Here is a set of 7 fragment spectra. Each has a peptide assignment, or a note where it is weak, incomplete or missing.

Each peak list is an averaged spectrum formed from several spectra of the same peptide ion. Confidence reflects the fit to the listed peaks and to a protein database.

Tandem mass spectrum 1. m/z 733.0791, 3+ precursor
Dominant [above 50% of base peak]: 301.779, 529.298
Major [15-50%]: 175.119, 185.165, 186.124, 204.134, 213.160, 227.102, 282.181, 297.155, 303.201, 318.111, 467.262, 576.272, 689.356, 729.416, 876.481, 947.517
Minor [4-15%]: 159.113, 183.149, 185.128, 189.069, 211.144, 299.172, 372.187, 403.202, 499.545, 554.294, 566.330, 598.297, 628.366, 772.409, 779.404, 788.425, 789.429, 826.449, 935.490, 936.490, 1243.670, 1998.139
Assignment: LVSVNALSVAPAQAFTVPEVGK, 90%
Matched intensity: 50%
Cleavages seen: 9 of 21
Peaks accounted for: 204.134 (y2); 303.201 (y3); 529.298 (y5); 628.366 (y6); 729.416 (y7); 876.481 (y8); 947.517 (y9); 1243.670 (y12); 213.160 (b2); 186.124 (y2-H2O); 282.181 (b3-H2O); 566.330 (b6-H2O); 185.165 (a2); 297.155 (internal-PAQ); 299.172 (internal-NAL); 372.187 (internal-SVNA)

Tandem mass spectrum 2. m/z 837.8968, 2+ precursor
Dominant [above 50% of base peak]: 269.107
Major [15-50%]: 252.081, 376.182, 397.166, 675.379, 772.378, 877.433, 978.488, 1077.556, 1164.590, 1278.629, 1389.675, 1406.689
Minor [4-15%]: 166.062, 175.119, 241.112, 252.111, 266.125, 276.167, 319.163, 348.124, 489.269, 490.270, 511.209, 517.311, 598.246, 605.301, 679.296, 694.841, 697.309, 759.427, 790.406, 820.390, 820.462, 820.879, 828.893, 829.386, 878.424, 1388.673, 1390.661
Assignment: MHQNSVTSDSAGAITR, 99%
Matched intensity: 80%
Cleavages seen: 12 of 15
Peaks accounted for: 175.119 (y1); 276.167 (y2); 517.311 (y5); 675.379 (y7); 790.406 (y8); 877.433 (y9); 978.488 (y10); 1077.556 (y11); 1164.590 (y12); 1278.629 (y13); 1406.689 (y14); 772.378 (y15++); 269.107 (b2); 397.166 (b3); 511.209 (b4); 598.246 (b5); 697.309 (b6); 1388.673 (y14-H2O); 1389.675 (y14-NH3); 694.841 (y14-H2O++); 679.296 (b6-H2O); 241.112 (a2); 828.893 (prec-H2O++); 829.386 (prec-NH3++); 266.125 (internal-HQ); 878.424 (y9 iso1); 1390.661 (y14-NH3 iso1)

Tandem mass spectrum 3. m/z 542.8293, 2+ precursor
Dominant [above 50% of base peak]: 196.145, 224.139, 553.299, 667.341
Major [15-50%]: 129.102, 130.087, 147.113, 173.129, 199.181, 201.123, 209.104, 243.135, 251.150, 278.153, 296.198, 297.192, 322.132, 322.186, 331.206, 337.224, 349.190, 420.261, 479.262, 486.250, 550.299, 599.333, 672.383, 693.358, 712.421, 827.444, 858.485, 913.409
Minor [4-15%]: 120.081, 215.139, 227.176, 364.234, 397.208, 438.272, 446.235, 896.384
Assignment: LLSVPPVFGR, 60%; else another sequence or form, 40%
Peaks accounted for: 672.383 (y6); 858.485 (y8); 227.176 (b2); 296.198 (b3-H2O); 199.181 (a2); 120.081 (imm F)

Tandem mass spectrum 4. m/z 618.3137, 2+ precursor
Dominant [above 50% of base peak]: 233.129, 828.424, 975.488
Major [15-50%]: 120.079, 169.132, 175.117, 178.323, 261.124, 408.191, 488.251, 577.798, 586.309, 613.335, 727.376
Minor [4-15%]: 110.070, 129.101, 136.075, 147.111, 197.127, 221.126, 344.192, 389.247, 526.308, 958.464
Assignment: M[Oxidation]LFTNSHTIR, 99%
Matched intensity: 85%
Cleavages seen: 7 of 9
Peaks accounted for: 175.117 (y1); 389.247 (y3); 526.308 (y4); 613.335 (y5); 727.376 (y6); 828.424 (y7); 975.488 (y8); 488.251 (y8++); 261.124 (b2); 408.191 (b3); 958.464 (y8-NH3); 197.127 (b2-CH4SO); 344.192 (b3-CH4SO); 233.129 (a2); 586.309 (prec-CH4SO++); 110.070 (imm H); 120.079 (imm F)

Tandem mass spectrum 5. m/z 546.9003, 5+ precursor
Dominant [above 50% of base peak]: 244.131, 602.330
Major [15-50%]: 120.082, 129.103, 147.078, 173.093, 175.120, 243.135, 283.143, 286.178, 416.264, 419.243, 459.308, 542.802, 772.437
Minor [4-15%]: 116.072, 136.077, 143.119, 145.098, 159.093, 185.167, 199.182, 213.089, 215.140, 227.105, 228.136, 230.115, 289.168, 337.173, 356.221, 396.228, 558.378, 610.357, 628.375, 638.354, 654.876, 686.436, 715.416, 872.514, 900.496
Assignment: LNTEKFQQNFALVLPDWQVGVKR, 90%
Matched intensity: 21%
Cleavages seen: 7 of 22
Peaks accounted for: 175.120 (y1); 459.308 (y4); 558.378 (y5); 686.436 (y6); 872.514 (y7); 542.802 (y9++); 228.136 (b2); 120.082 (imm F); 159.093 (imm W)

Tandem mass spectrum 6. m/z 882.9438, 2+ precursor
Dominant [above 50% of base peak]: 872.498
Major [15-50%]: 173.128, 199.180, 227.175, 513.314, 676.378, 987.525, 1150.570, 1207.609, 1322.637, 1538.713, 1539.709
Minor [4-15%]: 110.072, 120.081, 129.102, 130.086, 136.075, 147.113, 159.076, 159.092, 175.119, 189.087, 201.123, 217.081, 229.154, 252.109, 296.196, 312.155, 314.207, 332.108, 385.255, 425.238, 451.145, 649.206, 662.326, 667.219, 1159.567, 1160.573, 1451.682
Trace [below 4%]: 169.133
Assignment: LLSEN[Deamidated]GYDPVYGARPL, 99%
Matched intensity: 79%
Cleavages seen: 10 of 15
Peaks accounted for: 229.154 (y2); 385.255 (y3); 513.314 (y5); 676.378 (y6); 872.498 (y8); 987.525 (y9); 1207.609 (y11); 1322.637 (y12); 1451.682 (y13); 1538.713 (y14); 227.175 (b2); 314.207 (b3); 296.196 (b3-H2O); 425.238 (b4-H2O); 199.180 (a2); 173.128 (internal-LS-CO); 189.087 (internal-SE-CO); 201.123 (internal-LS); 217.081 (internal-SE); 312.155 (internal-DPV); 332.108 (internal-SEN[Deamidated]); 451.145 (internal-N[Deamidated]GYD); 136.075 (imm Y); 1539.709 (y14 iso1)

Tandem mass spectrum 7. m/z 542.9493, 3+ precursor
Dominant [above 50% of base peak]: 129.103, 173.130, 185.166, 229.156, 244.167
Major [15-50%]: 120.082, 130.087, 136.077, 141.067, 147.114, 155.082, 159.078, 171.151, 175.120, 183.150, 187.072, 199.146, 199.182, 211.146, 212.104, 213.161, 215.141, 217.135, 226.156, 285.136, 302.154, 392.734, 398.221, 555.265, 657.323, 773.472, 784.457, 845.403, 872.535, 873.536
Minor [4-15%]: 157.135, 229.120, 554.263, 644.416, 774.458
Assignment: LSISADVDHVDLGSAK, 60%; else another sequence or form, 40%
Peaks accounted for: 147.114 (y1); 657.323 (y13++); 129.103 (y1-H2O); 130.087 (y1-NH3); 173.130 (a2)

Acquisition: The sample originates from Escherichia coli. Fragmentation | HCD.